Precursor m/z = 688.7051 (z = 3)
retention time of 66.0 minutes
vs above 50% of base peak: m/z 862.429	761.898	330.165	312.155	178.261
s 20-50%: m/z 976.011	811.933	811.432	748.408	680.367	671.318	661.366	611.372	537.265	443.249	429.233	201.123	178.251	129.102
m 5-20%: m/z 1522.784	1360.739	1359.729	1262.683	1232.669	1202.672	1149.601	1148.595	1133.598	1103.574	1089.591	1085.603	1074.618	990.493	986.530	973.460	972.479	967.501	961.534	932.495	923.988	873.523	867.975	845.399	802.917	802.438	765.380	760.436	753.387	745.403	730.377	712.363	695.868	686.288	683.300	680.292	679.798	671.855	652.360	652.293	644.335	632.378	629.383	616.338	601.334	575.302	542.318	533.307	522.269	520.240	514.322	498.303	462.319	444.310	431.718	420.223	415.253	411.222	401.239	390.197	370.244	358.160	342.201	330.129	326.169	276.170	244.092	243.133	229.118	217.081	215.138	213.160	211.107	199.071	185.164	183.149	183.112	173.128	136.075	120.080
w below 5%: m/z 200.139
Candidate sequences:
1) ISELVYGAKLQPLDFKEN, almost certain
Elemental formula: C95H150N22O29
Calculated mass: 2063.0939 Da
Error: -0.2 ppm
Intensity explained: 62%
Backbone bonds with an ion: 14 of 17
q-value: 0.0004
Protein: Antithrombin-III (SERPINC1, P01008)
Protein positions: 193-210
Taxon: Homo sapiens
Explained peaks: y7 862.429, y13^2 761.898, b3 330.165, b3-H2O 312.155, y14^2+i 811.933, y14^2 811.432, y4 537.265, b2 201.123, SELV internal 429.233, y12^2 680.367, b4 443.249, y17^2 976.011, y5 652.293, y3 390.197, a2 173.128, y7^2 431.718, b2-H2O 183.112, PLDFK internal 601.334, y15^2 867.975, Imm-Y 136.075, EL internal 243.133, SE internal 217.081, a4 415.253, Imm-F 120.080, y9 1103.574, y16^2 932.495, EL-CO internal 215.138, LD internal 229.118, PLDFKE internal 730.377, y13-NH3^2 753.387, y8-NH3 973.460, y17-NH3^2 967.501, FK internal 276.170, y2-H2O 244.092, YGAK internal 420.223, b5 542.318, y14-NH3^2 802.917, y7-NH3 845.399, y8 990.493, y6 765.380, y12+i 1360.739, b9 961.534, KLQ internal 370.244, y12 1359.729, LV-CO internal 185.164, y4-NH3 520.240, b11 1202.672, y12-NH3^2 671.855, PLD internal 326.169, LV internal 213.160, y10^2 616.338, y16-NH3^2 923.988, SE-H2O internal 199.071, y13 1522.784, a5 514.322, y8-H2O 972.479, ELV internal 342.201, b10 1074.618, AK internal 200.139

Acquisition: Sample species: Homo sapiens. Sample details: material: brain tumor tissue; clinical group: medulloblastoma; extract: HLA class II immunoprecipitation (Tü39 and L243). No enzymatic digestion preceded the measurement of these peptides. Acquired on Orbitrap Fusion Lumos with HCD.